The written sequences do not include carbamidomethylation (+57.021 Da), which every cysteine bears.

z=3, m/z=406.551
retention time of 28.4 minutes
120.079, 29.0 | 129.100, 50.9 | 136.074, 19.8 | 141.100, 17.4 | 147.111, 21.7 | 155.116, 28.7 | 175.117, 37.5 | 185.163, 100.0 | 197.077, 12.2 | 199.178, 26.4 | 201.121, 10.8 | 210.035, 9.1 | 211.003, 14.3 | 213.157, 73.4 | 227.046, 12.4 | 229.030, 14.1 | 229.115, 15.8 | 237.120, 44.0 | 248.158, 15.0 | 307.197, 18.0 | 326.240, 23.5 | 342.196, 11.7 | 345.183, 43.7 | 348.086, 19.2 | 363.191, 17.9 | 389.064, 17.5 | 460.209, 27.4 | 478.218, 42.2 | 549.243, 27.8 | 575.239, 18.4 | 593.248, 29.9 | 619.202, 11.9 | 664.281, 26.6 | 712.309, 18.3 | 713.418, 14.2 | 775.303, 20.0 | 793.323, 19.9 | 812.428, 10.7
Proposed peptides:
- VLLVEADDSTR [very high]
Modifications: none | Intensity explained: 51% | Order not fixed by the main ion series: V1-L2, S9-T10
What each peak is: 175.117 (y1); 185.163 (a2); 201.121 (internal-VE-CO); 213.157 (b2); 229.115 (internal-VE); 326.240 (b3); 342.196 (internal-LVE); 345.183 (y3-H2O); 363.191 (y3); 460.209 (y4-H2O); 478.218 (y4); 575.239 (y5-H2O); 593.248 (y5); 664.281 (y6); 793.323 (y7)

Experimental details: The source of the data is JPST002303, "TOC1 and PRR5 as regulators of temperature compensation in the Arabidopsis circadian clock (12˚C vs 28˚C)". The sample analysed here came from Arabidopsis thaliana. Cleavage enzyme: trypsin. The measurements used Orbitrap Exploris 480 as the mass spectrometer and HCD for fragmentation.